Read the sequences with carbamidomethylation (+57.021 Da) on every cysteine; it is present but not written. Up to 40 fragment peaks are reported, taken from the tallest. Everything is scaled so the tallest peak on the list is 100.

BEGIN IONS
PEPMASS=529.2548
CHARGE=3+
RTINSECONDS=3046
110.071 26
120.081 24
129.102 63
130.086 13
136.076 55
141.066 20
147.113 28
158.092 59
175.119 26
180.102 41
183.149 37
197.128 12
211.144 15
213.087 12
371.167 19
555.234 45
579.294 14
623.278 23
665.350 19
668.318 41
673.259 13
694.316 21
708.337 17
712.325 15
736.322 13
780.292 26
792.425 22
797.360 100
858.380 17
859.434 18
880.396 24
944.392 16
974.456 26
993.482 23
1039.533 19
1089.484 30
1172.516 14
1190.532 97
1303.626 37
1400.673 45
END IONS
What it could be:
1. NAPLTDDGHFIEEK, probability 99%
Precursor mass error: +0.4 ppm; Cleavages seen: 8 of 13; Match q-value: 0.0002; Stretches of unproven order: N1-A2, G8-H9, F10-E13
Peak labels:
147.113,y1
665.350,y5
859.434,y7
974.456,y8
1089.484,y9
1190.532,y10
1303.626,y11
1400.673,y12
129.102,y1-H2O
130.086,y1-NH3
1172.516,y10-H2O
158.092,a2
110.071,immonium H
120.081,immonium F

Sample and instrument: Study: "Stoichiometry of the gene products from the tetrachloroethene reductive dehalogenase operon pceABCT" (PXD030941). Peptides were generated by digestion with trypsin. Mass spectrometer used: Orbitrap Exploris 480.